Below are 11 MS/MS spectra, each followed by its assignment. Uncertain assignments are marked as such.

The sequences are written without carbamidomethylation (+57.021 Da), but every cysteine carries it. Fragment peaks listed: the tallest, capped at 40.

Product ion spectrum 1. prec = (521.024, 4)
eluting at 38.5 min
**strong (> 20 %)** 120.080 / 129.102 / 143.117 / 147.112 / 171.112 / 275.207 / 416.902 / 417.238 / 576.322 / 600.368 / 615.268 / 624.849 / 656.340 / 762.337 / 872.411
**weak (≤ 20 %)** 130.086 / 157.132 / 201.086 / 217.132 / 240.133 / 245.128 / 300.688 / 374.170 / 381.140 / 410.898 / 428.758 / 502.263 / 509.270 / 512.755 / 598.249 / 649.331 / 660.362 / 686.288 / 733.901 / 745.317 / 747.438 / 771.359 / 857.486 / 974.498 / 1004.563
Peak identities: no assignments
Putative peptide: unassigned
Observed mass: 2080.067 Da

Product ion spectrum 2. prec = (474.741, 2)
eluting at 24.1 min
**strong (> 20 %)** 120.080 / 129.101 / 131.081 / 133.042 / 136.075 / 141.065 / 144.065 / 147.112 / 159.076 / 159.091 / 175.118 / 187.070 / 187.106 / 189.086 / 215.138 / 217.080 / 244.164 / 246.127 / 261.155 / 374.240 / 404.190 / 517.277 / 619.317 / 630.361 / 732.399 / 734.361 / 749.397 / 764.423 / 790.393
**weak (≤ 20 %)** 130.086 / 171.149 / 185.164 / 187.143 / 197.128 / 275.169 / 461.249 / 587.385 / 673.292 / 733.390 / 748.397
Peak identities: {"147.112": "y1 +K", "275.169": "y2 +Q", "461.249": "y3 +W", "619.317": "y5 +GT", "732.399": "y6 +I", "217.080": "b2 +DT", "129.101": "y1-H2O", "130.086": "y1-NH3", "189.086": "a2", "159.091": "immonium W"}
Putative peptide: DTIGTWQK [0.85]; else another sequence or form [0.15]
Modifications: none
Elemental formula: C42H65N11O14
Monoisotopic mass: 947.4712 Da
Cleavages seen: 5 of 7
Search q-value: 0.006
Observed mass: 947.467 Da

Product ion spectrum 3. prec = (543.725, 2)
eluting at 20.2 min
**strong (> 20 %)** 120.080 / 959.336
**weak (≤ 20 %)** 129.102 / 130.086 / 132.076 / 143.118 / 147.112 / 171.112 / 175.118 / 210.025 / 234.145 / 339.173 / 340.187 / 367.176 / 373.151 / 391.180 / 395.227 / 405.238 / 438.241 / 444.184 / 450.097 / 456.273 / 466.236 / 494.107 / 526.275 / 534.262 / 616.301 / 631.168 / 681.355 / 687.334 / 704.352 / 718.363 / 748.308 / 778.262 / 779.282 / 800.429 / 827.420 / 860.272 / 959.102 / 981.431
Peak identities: no assignments
Putative peptide: not identified
Observed mass: 1085.435 Da

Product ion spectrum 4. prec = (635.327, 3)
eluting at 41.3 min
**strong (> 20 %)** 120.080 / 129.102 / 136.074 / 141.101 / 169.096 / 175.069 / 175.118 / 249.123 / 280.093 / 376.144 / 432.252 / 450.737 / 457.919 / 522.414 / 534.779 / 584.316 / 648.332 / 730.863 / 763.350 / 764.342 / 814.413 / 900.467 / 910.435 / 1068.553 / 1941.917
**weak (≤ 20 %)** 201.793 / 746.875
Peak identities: {"175.118": "y1 +R", "900.467": "y8", "450.737": "y8^2", "1068.553": "y10 +PA", "534.779": "y10^2", "584.316": "y11^2 +V", "175.069": "b2 +SS", "376.144": "b4 +SN", "141.101": "internal PA-CO", "169.096": "internal PA", "249.123": "internal FT", "120.080": "immonium F", "136.074": "immonium Y"}
Putative peptide: SSSNIFTVPAPAAHVSYR [0.90]
Modifications: none
Elemental formula: C85H130N24O26
Monoisotopic mass: 1902.9588 Da
Cleavages seen: 6 of 17
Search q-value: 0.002
Observed mass: 1902.959 Da

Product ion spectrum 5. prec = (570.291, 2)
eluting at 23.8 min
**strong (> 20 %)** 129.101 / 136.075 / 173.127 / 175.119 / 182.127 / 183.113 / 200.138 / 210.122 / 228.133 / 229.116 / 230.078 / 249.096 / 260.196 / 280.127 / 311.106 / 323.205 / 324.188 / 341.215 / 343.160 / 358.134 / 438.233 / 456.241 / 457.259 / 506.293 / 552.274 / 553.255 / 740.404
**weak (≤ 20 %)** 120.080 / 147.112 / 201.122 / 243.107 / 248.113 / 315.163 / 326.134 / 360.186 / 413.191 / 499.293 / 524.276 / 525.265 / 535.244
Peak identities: no assignments
Putative peptide: unidentified
Observed mass: 1138.567 Da

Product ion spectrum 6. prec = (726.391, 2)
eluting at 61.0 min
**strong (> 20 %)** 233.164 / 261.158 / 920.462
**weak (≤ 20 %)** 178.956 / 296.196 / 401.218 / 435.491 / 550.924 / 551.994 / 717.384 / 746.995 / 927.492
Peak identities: {"920.462": "y7", "261.158": "b2 +LF", "401.218": "b4-H2O", "233.164": "a2", "717.384": "prec-H2O^2"}
Putative peptide: LFASIPIEMFQR [0.60]; else another sequence or form [0.40]
Observed mass: 1450.767 Da

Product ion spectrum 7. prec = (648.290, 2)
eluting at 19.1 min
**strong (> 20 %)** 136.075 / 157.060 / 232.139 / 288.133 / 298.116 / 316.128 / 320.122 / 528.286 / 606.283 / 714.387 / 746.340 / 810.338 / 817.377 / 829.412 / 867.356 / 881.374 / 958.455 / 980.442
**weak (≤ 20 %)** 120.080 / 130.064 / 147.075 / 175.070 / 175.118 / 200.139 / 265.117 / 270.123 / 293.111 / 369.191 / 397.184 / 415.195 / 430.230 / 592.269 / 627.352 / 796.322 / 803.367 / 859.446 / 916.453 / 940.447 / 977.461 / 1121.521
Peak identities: no assignments
Putative peptide: unassigned
Observed mass: 1294.565 Da

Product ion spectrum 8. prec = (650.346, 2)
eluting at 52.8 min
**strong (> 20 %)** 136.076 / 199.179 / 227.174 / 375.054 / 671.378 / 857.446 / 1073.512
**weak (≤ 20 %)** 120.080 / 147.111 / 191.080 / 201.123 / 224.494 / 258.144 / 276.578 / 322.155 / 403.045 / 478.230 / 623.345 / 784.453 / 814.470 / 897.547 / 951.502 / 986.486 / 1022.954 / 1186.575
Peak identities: {"147.111": "y1 +K", "623.345": "y5", "857.446": "y7 +FS", "986.486": "y8 +E", "1073.512": "y9 +S", "227.174": "b2 +LI", "258.144": "y2-H2O", "199.179": "a2", "201.123": "internal IS", "120.080": "immonium F"}
Putative peptide: LISEFSSFLEK [0.90]
Modifications: none
Elemental formula: C61H94N12O19
Monoisotopic mass: 1298.6758 Da
Cleavages seen: 5 of 10
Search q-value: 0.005
Observed mass: 1298.677 Da

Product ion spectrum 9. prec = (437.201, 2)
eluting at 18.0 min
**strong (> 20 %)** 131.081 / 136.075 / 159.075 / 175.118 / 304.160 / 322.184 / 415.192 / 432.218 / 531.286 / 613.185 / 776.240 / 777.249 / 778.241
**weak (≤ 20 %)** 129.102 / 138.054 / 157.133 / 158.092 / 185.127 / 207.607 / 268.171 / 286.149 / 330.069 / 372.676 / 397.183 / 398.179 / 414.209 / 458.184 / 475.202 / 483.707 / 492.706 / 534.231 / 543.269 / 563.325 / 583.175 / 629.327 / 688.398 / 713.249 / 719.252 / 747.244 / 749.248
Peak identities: no assignments
Putative peptide: no peptide assigned
Observed mass: 872.387 Da

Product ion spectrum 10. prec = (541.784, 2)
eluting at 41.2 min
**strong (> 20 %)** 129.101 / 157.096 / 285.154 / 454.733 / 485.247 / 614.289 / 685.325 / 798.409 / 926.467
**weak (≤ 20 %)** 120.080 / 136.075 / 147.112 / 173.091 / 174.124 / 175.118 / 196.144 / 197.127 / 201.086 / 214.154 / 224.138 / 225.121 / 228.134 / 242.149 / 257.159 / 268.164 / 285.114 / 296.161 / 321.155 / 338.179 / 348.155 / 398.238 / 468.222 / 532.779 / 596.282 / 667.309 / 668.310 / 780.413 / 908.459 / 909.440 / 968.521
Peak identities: no assignments
Putative peptide: none found
Observed mass: 1081.553 Da

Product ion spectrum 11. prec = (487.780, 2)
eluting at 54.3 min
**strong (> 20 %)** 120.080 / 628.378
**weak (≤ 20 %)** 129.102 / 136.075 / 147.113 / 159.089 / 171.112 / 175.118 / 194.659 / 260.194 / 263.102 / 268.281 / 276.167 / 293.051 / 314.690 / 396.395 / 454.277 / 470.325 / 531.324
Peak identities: no assignments
Putative peptide: unknown
Observed mass: 973.545 Da

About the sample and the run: The sample was prepared from Caenorhabditis elegans. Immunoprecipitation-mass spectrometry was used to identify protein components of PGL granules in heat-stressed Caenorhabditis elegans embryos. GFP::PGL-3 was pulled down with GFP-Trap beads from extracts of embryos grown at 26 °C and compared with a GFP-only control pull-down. Proteolysis was carried out with trypsin. Mass spectrometer: Orbitrap Exploris 480. Fragmentation method: HCD.